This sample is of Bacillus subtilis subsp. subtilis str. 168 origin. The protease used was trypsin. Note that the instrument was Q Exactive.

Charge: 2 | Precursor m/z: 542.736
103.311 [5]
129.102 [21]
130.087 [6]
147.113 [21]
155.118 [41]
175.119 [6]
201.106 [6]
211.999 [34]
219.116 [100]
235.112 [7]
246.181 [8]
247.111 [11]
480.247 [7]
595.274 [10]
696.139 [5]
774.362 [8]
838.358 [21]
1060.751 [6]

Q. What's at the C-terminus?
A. It is lysine (K).

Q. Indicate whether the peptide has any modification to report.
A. Yes. Modification list: oxidation on M1 and oxidation on M8.

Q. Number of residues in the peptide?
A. It contains 10 residues.

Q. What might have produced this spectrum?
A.
1. M[+15.9949]VGDADSM[+15.9949]VK [99%]

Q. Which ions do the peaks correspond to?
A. 219.12 = a2; 129.10 = y1-H2O; 147.11 = y1; 838.36 = y8; 247.11 = b2; 595.27 = y5; 774.36 = y8-CH4SO; 246.18 = y2; 480.25 = y4; 130.09 = y1-NH3

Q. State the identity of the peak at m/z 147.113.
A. The ion y1 accounts for m/z 147.113: the last residue (K), charge 1+.

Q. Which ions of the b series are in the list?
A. b2.

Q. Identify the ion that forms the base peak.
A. It is a2 at m/z 219.116: the first 2 residues (MV), charge 1+, minus CO.